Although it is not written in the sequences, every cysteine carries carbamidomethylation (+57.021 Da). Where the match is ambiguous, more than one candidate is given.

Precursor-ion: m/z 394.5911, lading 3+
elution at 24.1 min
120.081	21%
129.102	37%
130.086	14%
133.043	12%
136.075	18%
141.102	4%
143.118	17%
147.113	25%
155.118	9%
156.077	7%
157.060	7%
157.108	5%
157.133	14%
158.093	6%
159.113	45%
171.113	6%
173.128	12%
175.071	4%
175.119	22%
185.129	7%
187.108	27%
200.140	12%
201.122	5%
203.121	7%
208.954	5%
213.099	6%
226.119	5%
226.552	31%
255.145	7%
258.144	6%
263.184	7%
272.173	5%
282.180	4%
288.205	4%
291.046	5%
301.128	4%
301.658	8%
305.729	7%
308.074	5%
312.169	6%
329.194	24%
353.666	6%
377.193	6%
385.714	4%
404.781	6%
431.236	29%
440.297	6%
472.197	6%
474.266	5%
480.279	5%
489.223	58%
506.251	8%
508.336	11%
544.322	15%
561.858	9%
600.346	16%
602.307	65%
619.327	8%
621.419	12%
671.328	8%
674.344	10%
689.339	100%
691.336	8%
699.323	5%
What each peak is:
mz,ion
175.12,y1 +R
431.24,y5
544.32,y6 +L
157.11,b2^2 +RR
263.18,b4^2 +VI
404.78,b7^2 +ILG
440.30,b8^2 +A
158.09,y1-NH3
508.34,b4-NH3
621.42,b5-NH3
Sequences that fit:
1) RRVIILGAAGR (good, 90%)
Mods: none
Elemental formula: C51H96N20O12
Calculated mass: 1180.7517 Da
Share of listed intensity explained: 13%
Bonds covered: 7 of 10
From protein: GTPase (CBS1_02390, A0ABX5QQP5)
Precursor neutral mass: 1180.751 Da
Order not shown by the fragments: V3-I4, A9-G10

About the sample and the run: Biological source: Fervidobacterium changbaicum. Experimental condition: strain: CBS-1; genome: CP026721. Digest: trypsin. Source instrument: Orbitrap Exploris 480.